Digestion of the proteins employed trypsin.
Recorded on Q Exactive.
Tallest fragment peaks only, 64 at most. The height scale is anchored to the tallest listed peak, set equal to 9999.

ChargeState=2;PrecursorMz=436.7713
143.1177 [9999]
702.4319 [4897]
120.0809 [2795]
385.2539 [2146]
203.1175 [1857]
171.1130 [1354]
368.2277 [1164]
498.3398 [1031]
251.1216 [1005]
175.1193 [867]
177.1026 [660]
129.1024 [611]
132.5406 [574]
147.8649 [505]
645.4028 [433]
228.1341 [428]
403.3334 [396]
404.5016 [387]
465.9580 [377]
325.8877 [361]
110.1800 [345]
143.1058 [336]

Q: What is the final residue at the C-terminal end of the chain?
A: Arginine [R].

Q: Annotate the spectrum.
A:
175.1193  y1
385.2539  y3
498.3398  y4
645.4028  y5
702.4319  y6
171.1130  b2
228.1341  b3
368.2277  y3-NH3
143.1177  a2
120.0809  imm. F

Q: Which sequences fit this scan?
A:
1. GIGFIPLR (prob. 99%)

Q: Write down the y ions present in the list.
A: y1, y3, y4, y5 and y6.

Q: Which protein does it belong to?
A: DegV domain-containing protein YitS (yitS, P70945), residues 22 to 29.

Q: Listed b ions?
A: b2 and b3.

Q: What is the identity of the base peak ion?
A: The ion a2 accounts for m/z 143.1177: the first 2 residues (GI), charge 1+, minus CO.